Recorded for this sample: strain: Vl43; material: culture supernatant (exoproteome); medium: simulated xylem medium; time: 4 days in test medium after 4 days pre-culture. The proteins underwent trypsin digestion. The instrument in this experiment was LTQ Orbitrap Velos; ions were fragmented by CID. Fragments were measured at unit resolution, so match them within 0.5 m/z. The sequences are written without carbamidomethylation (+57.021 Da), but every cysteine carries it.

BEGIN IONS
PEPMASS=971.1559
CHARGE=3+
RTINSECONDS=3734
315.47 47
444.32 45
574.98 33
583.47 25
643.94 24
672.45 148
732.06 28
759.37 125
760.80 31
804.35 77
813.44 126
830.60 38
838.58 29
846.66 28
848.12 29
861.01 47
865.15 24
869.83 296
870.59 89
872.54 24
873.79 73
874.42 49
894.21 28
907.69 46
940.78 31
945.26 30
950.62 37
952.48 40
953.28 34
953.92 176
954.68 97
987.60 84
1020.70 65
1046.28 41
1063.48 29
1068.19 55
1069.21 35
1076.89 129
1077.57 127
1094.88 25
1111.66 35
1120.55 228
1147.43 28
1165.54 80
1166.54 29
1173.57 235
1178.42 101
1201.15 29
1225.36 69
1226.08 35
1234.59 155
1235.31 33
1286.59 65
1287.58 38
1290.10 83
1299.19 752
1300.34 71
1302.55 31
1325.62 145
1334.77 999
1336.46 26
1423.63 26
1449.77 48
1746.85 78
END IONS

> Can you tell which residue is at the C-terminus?
K, that is, lysine.

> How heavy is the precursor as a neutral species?
M = (m/z − 1.00728) × 3 = 2910.446 Da.

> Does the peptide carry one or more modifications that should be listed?
Nope.

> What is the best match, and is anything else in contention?
TGPHVGPAIDGYPVTYIWDISDLEAPK (prob. 0.99)

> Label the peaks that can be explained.
y4	444.32
b12²⁺	583.47
y11²⁺	643.94
y6 or b14-H2O²⁺	672.45
b15²⁺	732.06
y7	759.37
b16-H2O²⁺	804.35
b16²⁺	813.44
b17-H2O²⁺	861.01
b17²⁺	869.83
y8	872.54
y15²⁺	874.42
b18-H2O²⁺	953.92
y9	987.60
b19²⁺	1020.70
b20-H2O²⁺	1068.19
b20²⁺	1076.89
b21-H2O²⁺	1111.66
b21²⁺	1120.55
b12	1165.54
b12 isotope	1166.54
y10	1173.57
b22²⁺	1178.42
b23²⁺	1234.59
y11	1286.59
y11 isotope	1287.58
b24-H2O²⁺	1290.10
b24²⁺	1299.19
b25-H2O²⁺	1325.62
b25²⁺	1334.77
y12	1449.77
y15	1746.85